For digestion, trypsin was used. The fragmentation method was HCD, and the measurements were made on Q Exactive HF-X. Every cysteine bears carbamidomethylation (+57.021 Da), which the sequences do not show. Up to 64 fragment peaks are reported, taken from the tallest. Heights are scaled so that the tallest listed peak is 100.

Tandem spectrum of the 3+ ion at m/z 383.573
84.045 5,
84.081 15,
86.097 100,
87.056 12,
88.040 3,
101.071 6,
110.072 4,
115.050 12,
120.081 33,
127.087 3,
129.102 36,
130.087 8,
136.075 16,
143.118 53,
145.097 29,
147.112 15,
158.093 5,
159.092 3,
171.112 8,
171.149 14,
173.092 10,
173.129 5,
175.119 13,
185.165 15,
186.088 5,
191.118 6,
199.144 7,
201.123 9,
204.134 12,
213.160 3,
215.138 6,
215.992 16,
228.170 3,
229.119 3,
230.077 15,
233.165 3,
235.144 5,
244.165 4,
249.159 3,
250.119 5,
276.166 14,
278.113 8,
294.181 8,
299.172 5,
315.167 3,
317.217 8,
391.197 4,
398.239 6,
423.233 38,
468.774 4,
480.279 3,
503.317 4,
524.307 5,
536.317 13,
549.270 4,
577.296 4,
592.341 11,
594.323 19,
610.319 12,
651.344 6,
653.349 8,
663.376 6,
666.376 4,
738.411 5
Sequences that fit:
1. IVVVKPDGPPK (99%)
Modifications: none; Molecular formula: C54H93N13O14; Calculated mass: 1147.6965 Da; Matched intensity: 32%; Cleavages seen: 7 of 10; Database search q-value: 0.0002; Order not shown by the fragments: I1-V2, P6-D7
Peak annotations: 84.08 immonium K-NH3, 86.10 immonium L/I, 88.04 immonium D, 129.10 y1-H2O, 130.09 y1-NH3, 147.11 y1, 171.11 y3++, 185.17 a2, 213.16 b2, 244.17 y2, 398.24 y4, 468.77 y9++, 610.32 y6, 738.41 y7